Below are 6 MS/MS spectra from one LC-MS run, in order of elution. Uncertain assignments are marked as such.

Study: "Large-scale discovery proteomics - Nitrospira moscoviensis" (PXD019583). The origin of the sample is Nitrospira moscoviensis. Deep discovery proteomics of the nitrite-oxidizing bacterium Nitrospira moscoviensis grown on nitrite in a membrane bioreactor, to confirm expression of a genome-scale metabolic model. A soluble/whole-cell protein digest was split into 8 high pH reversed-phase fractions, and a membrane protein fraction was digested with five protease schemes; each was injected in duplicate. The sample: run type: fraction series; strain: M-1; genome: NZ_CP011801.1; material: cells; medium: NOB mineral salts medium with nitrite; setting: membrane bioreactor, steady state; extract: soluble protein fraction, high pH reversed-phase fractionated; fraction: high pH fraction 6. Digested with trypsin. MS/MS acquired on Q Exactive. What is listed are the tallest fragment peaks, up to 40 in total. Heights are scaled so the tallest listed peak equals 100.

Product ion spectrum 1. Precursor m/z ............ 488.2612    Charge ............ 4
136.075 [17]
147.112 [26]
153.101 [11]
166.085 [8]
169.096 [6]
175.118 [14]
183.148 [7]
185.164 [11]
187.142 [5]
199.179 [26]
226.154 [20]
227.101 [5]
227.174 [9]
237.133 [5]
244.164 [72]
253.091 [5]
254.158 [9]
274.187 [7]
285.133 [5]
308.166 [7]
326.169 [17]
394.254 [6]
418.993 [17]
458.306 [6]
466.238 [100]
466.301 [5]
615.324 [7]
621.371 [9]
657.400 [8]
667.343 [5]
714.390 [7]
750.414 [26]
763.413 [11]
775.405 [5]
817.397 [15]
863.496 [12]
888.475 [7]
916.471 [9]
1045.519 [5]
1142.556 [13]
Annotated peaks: y1 = 147.112; y2 = 244.164; y6^3 = 237.133; b6 = 714.390; b8 = 916.471; y2-18 = 226.154; a8 = 888.475; int. PLD = 326.169; int. DPRP = 466.238; int. PFRVD = 615.324
Likeliest peptide: VPFRVDMAPLDPRPDPK (more likely than not, 65%)
Probably mixed in: ILEYLAVR, 2+, precursor 488.79. Ions: y1 = 175.118; b2 = 227.174; y2 = 274.187; y4 = 458.306; y5 = 621.371; y6 = 750.414; y7 = 863.496

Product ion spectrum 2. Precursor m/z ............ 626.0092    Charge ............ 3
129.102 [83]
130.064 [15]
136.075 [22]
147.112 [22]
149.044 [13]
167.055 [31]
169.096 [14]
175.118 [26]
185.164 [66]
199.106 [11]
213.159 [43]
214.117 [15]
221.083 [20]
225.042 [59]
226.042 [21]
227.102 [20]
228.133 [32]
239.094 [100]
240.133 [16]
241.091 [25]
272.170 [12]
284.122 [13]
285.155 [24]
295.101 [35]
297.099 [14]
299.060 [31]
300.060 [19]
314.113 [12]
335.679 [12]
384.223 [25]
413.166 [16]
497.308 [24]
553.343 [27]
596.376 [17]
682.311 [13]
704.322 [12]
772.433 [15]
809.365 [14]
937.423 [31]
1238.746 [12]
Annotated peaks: -
Likeliest peptide: unidentified

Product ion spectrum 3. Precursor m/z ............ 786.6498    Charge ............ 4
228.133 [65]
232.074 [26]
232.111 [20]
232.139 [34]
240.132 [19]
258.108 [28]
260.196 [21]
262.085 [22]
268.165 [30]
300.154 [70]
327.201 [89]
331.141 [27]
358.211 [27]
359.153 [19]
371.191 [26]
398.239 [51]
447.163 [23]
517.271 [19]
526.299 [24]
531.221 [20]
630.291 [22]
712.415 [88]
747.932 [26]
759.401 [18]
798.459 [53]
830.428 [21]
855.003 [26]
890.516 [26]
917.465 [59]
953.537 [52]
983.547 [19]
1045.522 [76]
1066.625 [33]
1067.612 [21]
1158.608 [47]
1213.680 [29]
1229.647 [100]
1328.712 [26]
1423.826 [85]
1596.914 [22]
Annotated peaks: -
Likeliest peptide: unidentified

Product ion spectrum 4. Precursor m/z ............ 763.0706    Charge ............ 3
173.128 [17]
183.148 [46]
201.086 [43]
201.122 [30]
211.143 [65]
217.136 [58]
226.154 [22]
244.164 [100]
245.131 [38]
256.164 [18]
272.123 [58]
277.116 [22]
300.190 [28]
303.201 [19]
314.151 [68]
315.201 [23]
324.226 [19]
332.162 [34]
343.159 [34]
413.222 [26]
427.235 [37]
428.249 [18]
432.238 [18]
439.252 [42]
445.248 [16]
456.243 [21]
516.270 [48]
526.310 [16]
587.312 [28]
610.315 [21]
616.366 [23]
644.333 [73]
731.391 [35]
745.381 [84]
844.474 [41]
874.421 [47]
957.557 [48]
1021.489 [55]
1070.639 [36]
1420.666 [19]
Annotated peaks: -
Likeliest peptide: none found
Some peaks fit a peptide that may have been co-isolated: AEAALLLIDALEGVK, 2+, precursor 763.44. Ions: b2 = 201.086; b3 = 272.123; y3 = 303.201; b4 = 343.159; b5 = 456.243; y6 = 616.366; y7 = 731.391; y8 = 844.474; y9 = 957.557; y10 = 1070.639

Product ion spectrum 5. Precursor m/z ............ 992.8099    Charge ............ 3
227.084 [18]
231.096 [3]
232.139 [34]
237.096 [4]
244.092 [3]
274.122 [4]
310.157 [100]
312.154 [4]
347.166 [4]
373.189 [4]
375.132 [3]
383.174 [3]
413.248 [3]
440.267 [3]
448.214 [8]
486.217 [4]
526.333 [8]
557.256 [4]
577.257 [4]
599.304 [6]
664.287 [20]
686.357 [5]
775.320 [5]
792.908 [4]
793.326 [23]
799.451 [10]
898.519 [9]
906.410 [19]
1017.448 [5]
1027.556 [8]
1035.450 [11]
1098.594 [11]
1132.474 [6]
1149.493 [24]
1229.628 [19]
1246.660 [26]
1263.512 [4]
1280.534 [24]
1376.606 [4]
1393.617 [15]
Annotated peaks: -
Likeliest peptide: no peptide assigned

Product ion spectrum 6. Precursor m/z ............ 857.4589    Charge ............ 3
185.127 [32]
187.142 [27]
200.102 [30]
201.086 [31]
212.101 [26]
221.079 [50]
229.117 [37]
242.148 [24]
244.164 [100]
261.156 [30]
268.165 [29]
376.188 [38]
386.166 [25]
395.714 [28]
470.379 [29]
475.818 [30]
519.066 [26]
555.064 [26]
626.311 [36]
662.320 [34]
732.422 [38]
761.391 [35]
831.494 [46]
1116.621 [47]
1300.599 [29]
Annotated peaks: -
Likeliest peptide: no confident match